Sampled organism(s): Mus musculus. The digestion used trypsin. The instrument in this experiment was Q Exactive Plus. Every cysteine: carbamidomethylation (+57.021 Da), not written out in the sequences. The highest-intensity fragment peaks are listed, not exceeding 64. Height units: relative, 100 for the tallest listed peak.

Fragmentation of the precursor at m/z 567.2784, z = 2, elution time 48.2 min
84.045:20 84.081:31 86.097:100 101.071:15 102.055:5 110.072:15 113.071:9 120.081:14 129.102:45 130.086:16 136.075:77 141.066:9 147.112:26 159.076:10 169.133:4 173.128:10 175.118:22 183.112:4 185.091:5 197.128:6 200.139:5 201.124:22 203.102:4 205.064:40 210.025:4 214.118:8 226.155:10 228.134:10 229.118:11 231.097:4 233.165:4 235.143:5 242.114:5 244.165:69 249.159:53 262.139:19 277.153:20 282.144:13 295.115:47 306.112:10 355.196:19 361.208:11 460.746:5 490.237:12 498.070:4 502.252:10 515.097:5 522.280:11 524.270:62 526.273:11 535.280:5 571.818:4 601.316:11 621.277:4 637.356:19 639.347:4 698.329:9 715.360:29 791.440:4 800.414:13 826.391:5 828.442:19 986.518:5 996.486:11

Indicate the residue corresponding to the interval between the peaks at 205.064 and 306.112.
Gap: 101.048 | Match: threonine (T) | Residue mass: 101.048

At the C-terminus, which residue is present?
The residue is lysine (K).

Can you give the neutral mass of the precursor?
Neutral mass = 2 × (m/z − 1.00728) = 1132.542 Da.

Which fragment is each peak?
m/z 147.112: y1 +K
m/z 244.165: y2 +P
m/z 502.252: y4 +EE
m/z 601.316: y5 +V
m/z 715.360: y6 +N
m/z 828.442: y7 +L
m/z 986.518: y9 +GT
m/z 205.064: b2 +M(+15.99)G
m/z 306.112: b3 +T
m/z 129.102: y1-H2O
m/z 130.086: y1-NH3
m/z 226.155: y2-H2O
m/z 355.196: y3-H2O
m/z 698.329: y6-NH3
m/z 141.066: b2-CH4SO
m/z 242.114: b3-CH4SO
m/z 826.391: b8-CH4SO
m/z 535.280: parent-CH4SO^2
m/z 84.045: imm(E-H2O)
m/z 84.081: imm(K-NH3)
m/z 86.097: imm(L/I)
m/z 102.055: imm(E)

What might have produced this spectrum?
M(+15.99)GTLNVEEPK
Match confidence: 99%
Alternatives: none

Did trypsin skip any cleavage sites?
Count: 0.

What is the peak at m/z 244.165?
That's y2 at m/z 244.165, in other words the last 2 residues (PK), charge 1+.

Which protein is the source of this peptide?
Tudor domain-containing protein 3 (Tdrd3, Q91W18), residues 374 to 383.